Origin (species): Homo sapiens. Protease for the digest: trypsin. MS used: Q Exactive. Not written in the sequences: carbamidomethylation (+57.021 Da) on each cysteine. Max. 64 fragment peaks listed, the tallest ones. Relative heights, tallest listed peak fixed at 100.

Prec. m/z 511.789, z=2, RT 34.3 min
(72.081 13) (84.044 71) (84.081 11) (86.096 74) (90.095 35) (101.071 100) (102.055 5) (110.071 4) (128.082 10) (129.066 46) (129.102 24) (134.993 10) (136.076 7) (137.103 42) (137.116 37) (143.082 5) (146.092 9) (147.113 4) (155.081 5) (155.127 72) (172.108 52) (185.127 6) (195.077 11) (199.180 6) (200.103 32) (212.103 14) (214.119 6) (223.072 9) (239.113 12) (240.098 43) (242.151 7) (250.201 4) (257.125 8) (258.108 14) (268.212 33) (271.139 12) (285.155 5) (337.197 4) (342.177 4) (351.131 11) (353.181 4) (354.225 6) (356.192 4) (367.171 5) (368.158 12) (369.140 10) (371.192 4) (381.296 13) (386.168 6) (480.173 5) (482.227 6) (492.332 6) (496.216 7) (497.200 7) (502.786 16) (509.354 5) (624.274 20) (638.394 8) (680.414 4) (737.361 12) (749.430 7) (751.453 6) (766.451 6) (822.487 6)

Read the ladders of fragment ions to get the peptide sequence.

Neutral mass 1021.563 Da (precursor m/z 511.789, 2+).

Here is the y series, read from the C-terminus and starting from water plus a proton (19.018):
y1 155.127: +136.109 = K(+8.01)
y2 268.212: +113.085 = L/I
y3 381.296: +113.084 = L/I
y4 509.354: +128.058 = Q
y5 638.394: +129.040 = E
y6 766.451: +128.057 = Q
Delta mass, final y ion to intact peptide (MH+): 256.12 = possibly Q + Q

Partial sequence: {256.12}QEQLLK[Label:13C(6)15N(2)]. L = Leu or Ile.

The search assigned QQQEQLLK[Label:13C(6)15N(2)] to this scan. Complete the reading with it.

256.12: QQ, 256.117 by calculation
Its calculated mass is 1021.565 Da, and the precursor gives 1021.563.

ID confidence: 99%
What each peak is: 155.127 is y1, 268.212 is y2, 381.296 is y3, 509.354 is y4, 638.394 is y5, 766.451 is y6, 257.125 is b2, 137.116 is y1-18, 250.201 is y2-18, 492.332 is y4-17, 749.430 is y6-17, 239.113 is b2-18, 240.098 is b2-17, 367.171 is b3-18, 368.158 is b3-17, 496.216 is b4-18, 497.200 is b4-17, 624.274 is b5-18, 737.361 is b6-18, 101.071 is a1, 502.786 is parent-18^2, 242.151 is internal QL, 258.108 is internal QE, 353.181 is internal EQL-18, 371.192 is internal EQL, 386.168 is internal QQE, 84.044 is Imm-E-18, 86.096 is Imm-L/I, 102.055 is Imm-E